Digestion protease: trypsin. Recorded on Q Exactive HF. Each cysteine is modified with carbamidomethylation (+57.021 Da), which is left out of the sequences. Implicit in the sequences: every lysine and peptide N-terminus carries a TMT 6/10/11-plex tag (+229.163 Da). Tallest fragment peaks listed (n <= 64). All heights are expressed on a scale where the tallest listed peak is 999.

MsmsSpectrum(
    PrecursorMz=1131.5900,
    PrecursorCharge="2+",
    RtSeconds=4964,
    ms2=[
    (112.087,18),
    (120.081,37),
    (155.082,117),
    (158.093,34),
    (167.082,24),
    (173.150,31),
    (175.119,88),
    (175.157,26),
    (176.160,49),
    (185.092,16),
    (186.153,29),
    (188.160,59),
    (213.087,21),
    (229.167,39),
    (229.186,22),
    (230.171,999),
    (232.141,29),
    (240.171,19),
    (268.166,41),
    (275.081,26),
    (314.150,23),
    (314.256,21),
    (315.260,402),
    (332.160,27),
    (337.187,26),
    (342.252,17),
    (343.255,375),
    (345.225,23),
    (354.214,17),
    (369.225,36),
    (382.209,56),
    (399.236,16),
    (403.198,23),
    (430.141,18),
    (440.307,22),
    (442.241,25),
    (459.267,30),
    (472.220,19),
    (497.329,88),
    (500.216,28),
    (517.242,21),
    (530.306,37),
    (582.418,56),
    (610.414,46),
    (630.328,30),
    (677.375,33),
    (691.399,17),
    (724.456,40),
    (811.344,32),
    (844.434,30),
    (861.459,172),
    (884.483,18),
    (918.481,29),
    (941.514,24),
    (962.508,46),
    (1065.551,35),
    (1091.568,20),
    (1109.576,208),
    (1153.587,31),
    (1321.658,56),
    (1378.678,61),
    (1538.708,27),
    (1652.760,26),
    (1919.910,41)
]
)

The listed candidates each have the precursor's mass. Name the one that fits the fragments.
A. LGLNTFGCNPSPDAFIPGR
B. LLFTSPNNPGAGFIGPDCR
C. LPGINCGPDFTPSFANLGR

C
Compare the matched b and y ions: 4 for A, 3 for B and 22 for C.

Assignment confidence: 0.99
Ion assignments: immonium R-NH3 112.087, immonium F 120.081, int(PG) 155.082, y1-NH3 158.093, int(PS-H2O) 167.082, y1 175.119, int(PS) 185.092, int(PD) 213.087, intact tag 230.171, y2 232.141, int(PGI) 268.166, int(NC) 275.081, int(PSF-H2O) 314.150, a1 315.260, int(PSF) 332.160, b1 343.255, y3 345.225, int(PGIN) 382.209, int(PSFA) 403.198, int(CGPD) 430.141, b2 440.307, y4-NH3 442.241, y4 459.267, b3 497.329, int(PSFAN) 517.242, y5 530.306, a4 582.418, b4 610.414, int(PSFANL) 630.328, y6 677.375, b5 724.456, y8-NH3 844.434, y8 861.459, b6 884.483, b7 941.514, y9 962.508, y10-H2O 1091.568, y10 1109.576, b9 1153.587, y12 1321.658, y13 1378.678, y14 1538.708, y15 1652.760, y18 1919.910